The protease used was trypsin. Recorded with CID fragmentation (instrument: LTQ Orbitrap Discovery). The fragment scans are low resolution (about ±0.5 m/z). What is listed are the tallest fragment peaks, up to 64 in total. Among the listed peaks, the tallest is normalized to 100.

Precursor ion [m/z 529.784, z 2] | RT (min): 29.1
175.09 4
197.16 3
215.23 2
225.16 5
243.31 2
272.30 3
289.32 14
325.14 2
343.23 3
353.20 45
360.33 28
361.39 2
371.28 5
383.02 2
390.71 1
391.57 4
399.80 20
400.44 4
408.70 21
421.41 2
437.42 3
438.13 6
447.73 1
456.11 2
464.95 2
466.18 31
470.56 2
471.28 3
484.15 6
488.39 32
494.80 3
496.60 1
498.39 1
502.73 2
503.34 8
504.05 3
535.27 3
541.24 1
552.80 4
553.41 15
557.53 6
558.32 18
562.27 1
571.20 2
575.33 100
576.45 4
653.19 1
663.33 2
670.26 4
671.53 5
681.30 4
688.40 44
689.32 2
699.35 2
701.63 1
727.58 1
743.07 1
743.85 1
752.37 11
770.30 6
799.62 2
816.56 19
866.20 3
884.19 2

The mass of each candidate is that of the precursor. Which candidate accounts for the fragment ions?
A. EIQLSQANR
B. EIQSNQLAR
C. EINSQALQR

A: EIQLSQANR. Count of matched b and y ions: 16 for A, 8 for B and 6 for C.

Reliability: very high, 99%
Identified fragments: y1 at 175.09, a2 at 215.23, b2-H2O at 225.16, y2-NH3 at 272.30, y2 at 289.32, b3-H2O at 353.20, y3 at 360.33, y3 iso1 at 361.39, b3 at 371.28, y7-H2O++ at 399.80, y7++ at 408.70, y4-NH3 at 471.28, y4 at 488.39, b5-H2O at 553.41, y5-NH3 at 558.32, y5 at 575.33, y5 iso1 at 576.45, b6-H2O at 681.30, y6 at 688.40, y6 iso1 at 689.32, b7-H2O at 752.37, b7 at 770.30, y7 at 816.56